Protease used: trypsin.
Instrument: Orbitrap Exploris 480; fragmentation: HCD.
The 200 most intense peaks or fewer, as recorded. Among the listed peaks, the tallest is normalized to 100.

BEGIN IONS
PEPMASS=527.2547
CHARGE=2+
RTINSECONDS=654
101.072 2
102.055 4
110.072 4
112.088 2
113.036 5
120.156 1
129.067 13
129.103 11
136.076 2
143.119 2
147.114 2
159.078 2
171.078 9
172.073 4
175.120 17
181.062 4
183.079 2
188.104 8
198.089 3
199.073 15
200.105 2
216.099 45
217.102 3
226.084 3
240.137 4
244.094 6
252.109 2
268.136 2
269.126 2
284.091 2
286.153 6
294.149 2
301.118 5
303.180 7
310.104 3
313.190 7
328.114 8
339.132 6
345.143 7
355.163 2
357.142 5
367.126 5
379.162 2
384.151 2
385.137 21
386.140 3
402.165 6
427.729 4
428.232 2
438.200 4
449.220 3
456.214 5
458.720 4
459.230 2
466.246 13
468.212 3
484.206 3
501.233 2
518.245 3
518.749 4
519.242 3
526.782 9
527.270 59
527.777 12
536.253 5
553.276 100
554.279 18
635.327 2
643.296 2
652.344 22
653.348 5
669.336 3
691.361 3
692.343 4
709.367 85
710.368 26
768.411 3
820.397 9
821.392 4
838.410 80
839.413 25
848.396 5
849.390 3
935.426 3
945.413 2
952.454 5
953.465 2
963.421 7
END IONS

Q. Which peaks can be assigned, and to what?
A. 175.120 = y1 +R | 303.180 = y2 +Q | 466.246 = y3 +Y | 553.276 = y4 +S | 652.344 = y5 +V | 709.367 = y6 +G | 838.410 = y7 +E | 952.454 = y8 +N | 216.099 = b2 +TN | 345.143 = b3 +E | 402.165 = b4 +G | 501.233 = b5 +V | 286.153 = y2-NH3 | 449.220 = y3-NH3 | 536.253 = y4-NH3 | 268.136 = y4-H2O^2 | 691.361 = y6-H2O | 692.343 = y6-NH3 | 820.397 = y7-H2O | 935.426 = y8-NH3 | 468.212 = y8-NH3^2 | 198.089 = b2-H2O | 199.073 = b2-NH3 | 328.114 = b3-NH3 | 384.151 = b4-H2O | 385.137 = b4-NH3 | 484.206 = b5-NH3 | 188.104 = a2 | 518.245 = p-H2O^2 | 226.084 = internal NE-H2O | 244.094 = internal NE | 301.118 = internal NEG | 379.162 = internal SYQ | 101.072 = immonium Q | 102.055 = immonium E | 112.088 = immonium R-NH3 | 136.076 = immonium Y | 217.102 = b2 M+1 | 386.140 = b4-NH3 M+1 | 518.749 = p-H2O^2 M+1 | 554.279 = y4 M+1 | 653.348 = y5 M+1 | 710.368 = y6 M+1 | 839.413 = y7 M+1 | 953.465 = y8 M+1

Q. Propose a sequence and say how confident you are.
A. TNEGVSYQR
Confidence: 99%
Other possibilities: none

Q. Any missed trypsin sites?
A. No site was missed.

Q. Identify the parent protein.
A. Chemotaxis protein (C3Y92_18245, A0A4P6HP75, Solidesulfovibrio carbinolicus), residues 615 to 623.